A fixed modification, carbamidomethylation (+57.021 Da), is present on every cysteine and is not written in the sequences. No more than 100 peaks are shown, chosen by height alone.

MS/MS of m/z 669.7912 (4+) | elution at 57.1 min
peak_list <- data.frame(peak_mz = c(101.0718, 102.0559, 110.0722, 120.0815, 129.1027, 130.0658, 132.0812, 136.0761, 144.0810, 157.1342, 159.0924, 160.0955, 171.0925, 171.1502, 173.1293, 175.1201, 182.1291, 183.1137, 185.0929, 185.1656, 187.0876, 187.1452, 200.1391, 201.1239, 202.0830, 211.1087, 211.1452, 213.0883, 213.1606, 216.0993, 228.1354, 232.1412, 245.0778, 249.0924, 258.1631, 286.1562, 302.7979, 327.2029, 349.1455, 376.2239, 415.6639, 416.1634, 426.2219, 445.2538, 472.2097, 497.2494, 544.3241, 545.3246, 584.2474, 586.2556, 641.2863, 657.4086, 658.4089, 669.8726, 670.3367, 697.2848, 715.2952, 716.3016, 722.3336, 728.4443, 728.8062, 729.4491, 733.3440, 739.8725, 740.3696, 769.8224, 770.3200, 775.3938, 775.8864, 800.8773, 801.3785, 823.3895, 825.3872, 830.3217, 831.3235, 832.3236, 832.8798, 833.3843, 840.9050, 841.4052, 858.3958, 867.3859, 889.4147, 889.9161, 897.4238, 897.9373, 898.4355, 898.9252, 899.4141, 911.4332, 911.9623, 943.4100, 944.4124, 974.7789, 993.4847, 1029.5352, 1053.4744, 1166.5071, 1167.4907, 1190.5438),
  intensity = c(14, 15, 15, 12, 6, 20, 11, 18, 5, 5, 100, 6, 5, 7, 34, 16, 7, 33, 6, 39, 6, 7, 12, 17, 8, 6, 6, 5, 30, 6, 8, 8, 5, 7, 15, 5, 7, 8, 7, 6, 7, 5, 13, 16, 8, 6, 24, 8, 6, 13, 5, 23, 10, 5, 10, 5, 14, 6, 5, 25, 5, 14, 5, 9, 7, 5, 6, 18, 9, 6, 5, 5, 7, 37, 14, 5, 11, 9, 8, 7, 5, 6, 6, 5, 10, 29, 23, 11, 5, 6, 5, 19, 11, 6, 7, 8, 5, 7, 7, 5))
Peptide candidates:
  M(+15.99)EDEEQLAHQYETIIDECGHGR (90%)
PTMs: oxidation on M1 | Chemical formula: C109H166N32O43S2 | Monoisotopic mass: 2675.1228 Da | Matched intensity: 23% | Bonds covered: 7 of 21 | Protein's organism: Rattus norvegicus
Peak labels:
- 830.32: y7
- 943.41: y8
- 136.08: Imm-Y
- 175.12: y1
- 110.07: Imm-H
- 102.06: Imm-E
- 101.07: Imm-Q
- 831.32: y7 iso1
- 715.30: y6
- 586.26: y5
- 426.22: y4
- 944.41: y8 iso1
- 472.21: y8 2+
- 232.14: y2
- 415.66: y7 2+
- 349.15: y6-H2O 2+
- 249.09: a2
- 716.30: y6 iso1
- 867.39: b14 2+
- 697.28: y6-H2O
- 416.16: y7 2+ iso1
- 213.09: b2-CH4SO
- 832.32: y7 iso2

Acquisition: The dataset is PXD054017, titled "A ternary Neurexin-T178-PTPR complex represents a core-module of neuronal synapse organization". Species listed for the study: Mus musculus and Rattus norvegicus. Proteolysis was carried out with trypsin. Fragmentation was carried out by HCD.